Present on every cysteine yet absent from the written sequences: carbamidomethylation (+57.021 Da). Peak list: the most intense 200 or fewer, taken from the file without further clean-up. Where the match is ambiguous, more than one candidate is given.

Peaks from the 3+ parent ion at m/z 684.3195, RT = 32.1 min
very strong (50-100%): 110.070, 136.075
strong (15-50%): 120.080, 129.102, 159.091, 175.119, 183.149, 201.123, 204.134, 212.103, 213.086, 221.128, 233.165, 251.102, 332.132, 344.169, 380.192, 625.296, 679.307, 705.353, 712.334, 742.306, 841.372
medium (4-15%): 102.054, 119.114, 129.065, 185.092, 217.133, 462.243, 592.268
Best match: ELHPDLQVDYESYTWR [90%]
Modified residues: none; Molecular formula: C93H131N23O30; Theoretical neutral mass: 2049.9432 Da; Share of listed intensity explained: 63%; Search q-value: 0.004; Stretches of unproven order: E1-H3, P4-D5, Q7-Y10, T14-W15
Fragment assignments:
ion	m/z
y1	175.119
y3	462.243
y4	625.296
y5	712.334
y6	841.372
b3	380.192
b5	592.268
b6	705.353
y2-NH3	344.169
a1	102.054
internal PD-CO	185.092
internal PD	213.086
internal SY	251.102
immonium H	110.070
immonium Y	136.075
immonium W	159.091

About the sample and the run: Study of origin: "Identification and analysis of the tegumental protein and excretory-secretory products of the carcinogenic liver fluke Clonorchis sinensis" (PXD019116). Species listed for the study: Rattus norvegicus and Clonorchis sinensis. Recorded for this sample: time: adult stage. The proteins were cleaved with trypsin. Acquired on LTQ Orbitrap Elite.